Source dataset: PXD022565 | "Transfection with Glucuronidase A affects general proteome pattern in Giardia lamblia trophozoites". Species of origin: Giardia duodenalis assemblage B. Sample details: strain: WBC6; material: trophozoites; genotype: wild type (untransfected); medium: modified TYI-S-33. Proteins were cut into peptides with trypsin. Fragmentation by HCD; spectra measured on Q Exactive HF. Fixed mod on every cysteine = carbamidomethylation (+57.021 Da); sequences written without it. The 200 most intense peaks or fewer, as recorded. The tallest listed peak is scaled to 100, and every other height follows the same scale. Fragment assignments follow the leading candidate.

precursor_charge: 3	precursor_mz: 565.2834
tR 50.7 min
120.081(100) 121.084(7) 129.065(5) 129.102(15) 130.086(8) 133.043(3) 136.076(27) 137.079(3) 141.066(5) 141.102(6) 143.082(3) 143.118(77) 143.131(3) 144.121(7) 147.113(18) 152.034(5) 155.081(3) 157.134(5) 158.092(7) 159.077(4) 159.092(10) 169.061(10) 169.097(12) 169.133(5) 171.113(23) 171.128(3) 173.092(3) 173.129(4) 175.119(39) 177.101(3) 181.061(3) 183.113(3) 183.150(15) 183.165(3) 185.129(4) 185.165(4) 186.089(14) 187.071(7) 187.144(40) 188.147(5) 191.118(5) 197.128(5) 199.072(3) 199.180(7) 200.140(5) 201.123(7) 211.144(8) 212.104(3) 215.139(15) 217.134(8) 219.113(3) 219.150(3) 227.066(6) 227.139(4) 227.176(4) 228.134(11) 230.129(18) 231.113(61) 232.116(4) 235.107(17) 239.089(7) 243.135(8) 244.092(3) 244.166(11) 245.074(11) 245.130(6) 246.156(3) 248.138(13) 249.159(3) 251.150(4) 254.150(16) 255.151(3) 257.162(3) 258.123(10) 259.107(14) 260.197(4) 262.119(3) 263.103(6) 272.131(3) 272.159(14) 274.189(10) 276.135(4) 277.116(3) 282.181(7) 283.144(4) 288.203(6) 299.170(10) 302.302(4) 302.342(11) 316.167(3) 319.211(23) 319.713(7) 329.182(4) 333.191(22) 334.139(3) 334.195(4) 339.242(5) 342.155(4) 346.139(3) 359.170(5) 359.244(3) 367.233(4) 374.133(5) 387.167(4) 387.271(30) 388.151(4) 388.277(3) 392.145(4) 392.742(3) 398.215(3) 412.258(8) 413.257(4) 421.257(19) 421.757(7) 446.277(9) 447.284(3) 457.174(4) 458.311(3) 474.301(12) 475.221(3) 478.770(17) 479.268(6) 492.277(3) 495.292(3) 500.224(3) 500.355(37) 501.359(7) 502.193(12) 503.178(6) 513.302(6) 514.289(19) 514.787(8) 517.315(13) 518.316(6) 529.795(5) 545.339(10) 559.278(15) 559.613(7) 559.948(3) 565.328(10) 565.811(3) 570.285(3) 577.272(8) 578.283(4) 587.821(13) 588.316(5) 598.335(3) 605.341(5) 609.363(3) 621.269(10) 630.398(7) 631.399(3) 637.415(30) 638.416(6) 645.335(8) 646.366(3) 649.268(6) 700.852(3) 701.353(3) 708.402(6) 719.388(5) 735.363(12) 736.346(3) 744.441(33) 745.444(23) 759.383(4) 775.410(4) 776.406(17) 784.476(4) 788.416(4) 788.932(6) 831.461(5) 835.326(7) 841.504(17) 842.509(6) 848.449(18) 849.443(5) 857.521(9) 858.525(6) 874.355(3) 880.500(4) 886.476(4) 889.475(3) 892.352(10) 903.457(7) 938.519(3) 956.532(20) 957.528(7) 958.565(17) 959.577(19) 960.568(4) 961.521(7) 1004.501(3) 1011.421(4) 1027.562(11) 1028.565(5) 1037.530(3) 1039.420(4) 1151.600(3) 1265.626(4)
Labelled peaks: 175.119 = y1, 274.189 = y2, 387.271 = y3, 500.355 = y4, 637.415 = y5, 319.211 = y5^2, 784.476 = y6, 392.742 = y6^2, 841.504 = y7, 421.257 = y7^2, 956.532 = y8, 478.770 = y8^2, 1027.562 = y9, 514.289 = y9^2, 587.821 = y10^2, 645.335 = y11^2, 276.135 = b2, 158.092 = y1-NH3, 257.162 = y2-NH3, 938.519 = y8-H2O, 700.852 = y12-H2O^2, 258.123 = b2-H2O, 259.107 = b2-NH3, 387.167 = b3-H2O, 388.151 = b3-NH3, 502.193 = b4-H2O, 503.178 = b4-NH3, 649.268 = b5-H2O, 835.326 = b7-H2O, 892.352 = b8-H2O, 1039.420 = b9-H2O, 248.138 = a2, 559.278 = p-H2O^3, 244.092 = internal-ADG, 334.139 = internal-DFA, 342.155 = internal-GFH, 374.133 = internal-FED-H2O, 392.145 = internal-FED, 120.081 = F immonium, 121.084 = F immonium+i, 319.713 = y5^2+i, 388.277 = y3+i, 421.757 = y7^2+i, 479.268 = y8^2+i, 501.359 = y4+i, 514.787 = y9^2+i, 559.613 = p-H2O^3+i, 559.948 = p-H2O^3+2i, 638.416 = y5+i, 701.353 = y12-H2O^2+i, 842.509 = y7+i, 957.528 = y8+i, 1028.565 = y9+i
Leading candidate: QFEDFADGFHLLVR (confident, 99%)
Molecular formula: C79H112N20O22
Precursor mass error: +1.4 ppm
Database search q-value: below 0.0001
Probably mixed in: GITINIALWK, 2+, precursor 564.84. Ions: 147.113 = y1, 171.113 = b2, 272.159 = b3, 333.191 = y2, 446.277 = y3, 517.315 = y4, 630.398 = y5, 744.441 = y6, 857.521 = y7